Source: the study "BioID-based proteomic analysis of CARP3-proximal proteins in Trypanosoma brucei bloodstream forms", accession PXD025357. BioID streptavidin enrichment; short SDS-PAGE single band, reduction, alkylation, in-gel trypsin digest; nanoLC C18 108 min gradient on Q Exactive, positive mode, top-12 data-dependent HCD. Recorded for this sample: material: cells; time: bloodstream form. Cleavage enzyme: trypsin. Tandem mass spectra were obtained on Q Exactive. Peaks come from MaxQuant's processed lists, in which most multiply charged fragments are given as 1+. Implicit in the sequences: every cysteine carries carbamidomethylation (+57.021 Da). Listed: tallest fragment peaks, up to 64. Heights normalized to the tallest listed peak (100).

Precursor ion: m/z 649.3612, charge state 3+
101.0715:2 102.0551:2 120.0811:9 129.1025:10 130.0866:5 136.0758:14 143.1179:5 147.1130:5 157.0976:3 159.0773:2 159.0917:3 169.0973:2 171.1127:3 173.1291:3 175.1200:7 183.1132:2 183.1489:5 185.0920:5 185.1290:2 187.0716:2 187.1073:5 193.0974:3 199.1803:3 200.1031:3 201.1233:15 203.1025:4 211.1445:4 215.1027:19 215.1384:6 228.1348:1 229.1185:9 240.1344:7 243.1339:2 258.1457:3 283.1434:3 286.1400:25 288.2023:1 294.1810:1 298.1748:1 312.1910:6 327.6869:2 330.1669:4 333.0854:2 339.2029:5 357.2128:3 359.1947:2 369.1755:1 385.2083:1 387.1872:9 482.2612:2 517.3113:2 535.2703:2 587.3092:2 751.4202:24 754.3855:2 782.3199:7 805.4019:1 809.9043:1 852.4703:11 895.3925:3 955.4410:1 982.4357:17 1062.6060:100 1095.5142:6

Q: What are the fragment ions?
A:
imm. E 102.0551
VG-28 internal 129.1025
AV-28 internal 143.1179
VG internal 157.0976
GT internal 159.0773
AV internal 171.1127
TV-28 internal 173.1291
y_1 175.1200
TV-18 internal 183.1132
IP-28 internal 183.1489
DA internal 187.0716
a_2 187.1073
TV internal 201.1233
IP internal 211.1445
b_2 215.1027
IT internal 215.1384
AVG internal 228.1348
VE internal 229.1185
EI internal 243.1339
a_3 258.1457
b_3 286.1400
PIT-18 internal 294.1810
PIT internal 312.1910
y_6(2+) 327.6869
TVE internal 330.1669
a_4 357.2128
b_4 385.2083
GTVE internal 387.1872
y_5 517.3113
y_7 751.4202
y_8 852.4703
y_10 1062.6060

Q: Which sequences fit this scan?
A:
  VDAVGTVEIPITPHTVAAR: 99%

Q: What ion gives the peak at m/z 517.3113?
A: Assignment for m/z 517.3113: y_5, i.e. the last 5 residues (TVAAR), charge 1+.

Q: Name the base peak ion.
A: The m/z 1062.6060 peak is y_10, meaning the last 10 residues (PITPHTVAAR), charge 1+.

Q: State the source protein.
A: Uncharacterized protein (Tb09.160.0720, Q38FW7), residues 303 to 321.

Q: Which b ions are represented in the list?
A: b2, b3 and b4.